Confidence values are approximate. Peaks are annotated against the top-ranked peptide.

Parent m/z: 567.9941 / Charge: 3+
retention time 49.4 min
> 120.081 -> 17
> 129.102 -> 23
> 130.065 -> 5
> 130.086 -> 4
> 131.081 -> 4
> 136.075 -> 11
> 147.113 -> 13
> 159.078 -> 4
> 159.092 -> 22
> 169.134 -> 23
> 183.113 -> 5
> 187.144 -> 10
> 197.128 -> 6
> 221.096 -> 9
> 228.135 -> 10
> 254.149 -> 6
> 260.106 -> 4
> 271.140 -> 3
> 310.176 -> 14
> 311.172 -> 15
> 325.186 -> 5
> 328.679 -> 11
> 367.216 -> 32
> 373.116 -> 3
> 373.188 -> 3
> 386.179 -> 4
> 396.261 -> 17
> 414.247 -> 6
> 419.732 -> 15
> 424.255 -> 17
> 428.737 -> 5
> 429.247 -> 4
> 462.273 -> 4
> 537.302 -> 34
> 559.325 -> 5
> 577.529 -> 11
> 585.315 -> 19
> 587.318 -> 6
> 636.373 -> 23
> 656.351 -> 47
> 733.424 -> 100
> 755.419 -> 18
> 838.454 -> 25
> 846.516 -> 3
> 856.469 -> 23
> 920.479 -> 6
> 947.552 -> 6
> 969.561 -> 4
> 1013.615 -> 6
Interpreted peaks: y1+ +K 147.113, y2+ +Y 310.176, y5+ +GGL 537.302, y6+ +V 636.373, y7+ +P 733.424, y7++ 367.216, y8+ +L 846.516, y9+ +T 947.552, b6+ 585.315, b7+ +A 656.351, b7++ 328.679, b8+ +V 755.419, b9+ +T 856.469, b9++ 428.737, y1-H2O+ 129.102, y1-NH3+ 130.086, y4-H2O+ 462.273, b2-NH3+ 183.113, b9-H2O+ 838.454, b9-H2O++ 419.732, int PV-CO 169.134, int PV 197.128, int GGL 228.135, int PVG 254.149, int GAAA 271.140, int PVGG 311.172, int AWGA 386.179, int PVGGL 424.255, int PVGGLY 587.318, Imm-Y 136.075, Imm-W 159.092
Peptide: KAWGAAAVTLPVGGLYK
Conf.: near certain, 99%
Modified residues: none
Theoretical neutral mass: 1700.9614 Da
Precursor mass error: -0.5 ppm
Matched intensity: 81%
Cleavages seen: 9 of 16
Source protein: Glutamate synthase [NADPH] large chain (gltB, A0A0H3CDU5)
Species: Caulobacter vibrioides
Observed mass: 1700.960 Da
Stretches of unproven order: K1-A6, G13-L15

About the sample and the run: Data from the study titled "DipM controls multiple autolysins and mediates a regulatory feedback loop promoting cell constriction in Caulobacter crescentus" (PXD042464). Sample origin: Caulobacter vibrioides. Protease: trypsin. Data were collected with HCD fragmentation on Q Exactive Plus.